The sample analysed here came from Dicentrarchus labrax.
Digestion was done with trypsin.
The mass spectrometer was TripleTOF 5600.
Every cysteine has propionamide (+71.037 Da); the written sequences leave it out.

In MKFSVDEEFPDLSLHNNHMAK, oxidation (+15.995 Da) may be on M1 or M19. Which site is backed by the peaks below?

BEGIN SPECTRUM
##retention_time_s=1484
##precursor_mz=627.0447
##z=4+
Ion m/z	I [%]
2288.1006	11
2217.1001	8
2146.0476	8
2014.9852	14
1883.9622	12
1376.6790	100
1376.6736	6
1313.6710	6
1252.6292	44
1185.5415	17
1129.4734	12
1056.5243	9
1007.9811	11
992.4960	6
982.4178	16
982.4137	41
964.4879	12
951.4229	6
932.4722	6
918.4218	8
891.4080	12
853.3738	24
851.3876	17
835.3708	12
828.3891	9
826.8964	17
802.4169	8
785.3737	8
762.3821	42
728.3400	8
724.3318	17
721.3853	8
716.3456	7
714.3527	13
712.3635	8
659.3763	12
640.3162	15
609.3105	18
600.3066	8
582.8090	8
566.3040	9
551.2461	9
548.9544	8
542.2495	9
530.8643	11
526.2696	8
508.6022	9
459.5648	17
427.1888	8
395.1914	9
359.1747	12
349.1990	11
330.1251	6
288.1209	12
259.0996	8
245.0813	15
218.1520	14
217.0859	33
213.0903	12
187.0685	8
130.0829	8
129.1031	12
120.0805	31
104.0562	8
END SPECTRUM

Compatible with b5 at 609.3105, y13^2+ at 762.3821 and b7 at 853.3738: M1. Not compatible: M19. The modified site is M1, giving M[Oxidation]KFSVDEEFPDLSLHNNHMAK.

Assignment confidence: confident
Peak identities:
- immonium F, 120.0805
- y1-H2O, 129.1031
- y2, 218.1520
- b7^2+, 427.1888
- y12^3+, 459.5648
- y10^2+, 582.8090
- b5, 609.3105
- y11^2+, 640.3162
- b6, 724.3318
- y13^2+, 762.3821
- y14^2+, 826.8964
- b7-H2O, 835.3708
- y7, 851.3876
- b7, 853.3738
- y15^2+, 891.4080
- b8-CH4SO, 918.4218
- y8, 964.4879
- b8, 982.4178
- b9, 1129.4734
- y12, 1376.6736